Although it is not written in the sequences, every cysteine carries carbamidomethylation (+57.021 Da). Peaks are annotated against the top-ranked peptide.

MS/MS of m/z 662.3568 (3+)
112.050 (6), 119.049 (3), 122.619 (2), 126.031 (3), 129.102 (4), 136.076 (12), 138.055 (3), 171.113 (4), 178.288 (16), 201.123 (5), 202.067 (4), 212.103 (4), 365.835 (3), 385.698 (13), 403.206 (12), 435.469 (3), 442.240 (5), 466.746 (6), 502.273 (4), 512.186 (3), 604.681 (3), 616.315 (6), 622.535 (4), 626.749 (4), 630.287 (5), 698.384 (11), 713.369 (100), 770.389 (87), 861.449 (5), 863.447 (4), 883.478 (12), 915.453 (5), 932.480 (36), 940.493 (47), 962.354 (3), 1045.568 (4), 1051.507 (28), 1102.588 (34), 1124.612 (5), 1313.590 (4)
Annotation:
403.206  y3 +NNR
502.273  y4 +V
616.315  y5 +N
713.369  y6 +P
770.389  y7 +G
385.698  y7²⁺
883.478  y8 +L
442.240  y8²⁺
940.493  y9 +G
1124.612  y11 +AI
698.384  b6
861.449  b7 +Y
932.480  b8 +A
466.746  b8²⁺
1045.568  b9 +I
1102.588  b10 +G
915.453  b8-NH3
171.113  IG internal
212.103  PN internal
136.076  imm(Y)
Ranking:
- DKNVQIYAIGLGPNVNNR [98%]
Modifications: none; Error: -0.2 ppm; Explained intensity: 79%; Bonds covered: 10 of 17; Protein: Uncharacterized protein (A0A913YK56); Position in protein: 5530-5547; Neutral mass: 1984.049 Da; Residues the ladder does not order: D1-I6, N16-R18

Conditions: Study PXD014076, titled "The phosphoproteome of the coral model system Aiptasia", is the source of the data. The sample comes from Exaiptasia diaphana. Proteins were subjected to digestion with trypsin. Where isotope peaks gave a fragment's charge, it was converted to its singly charged m/z.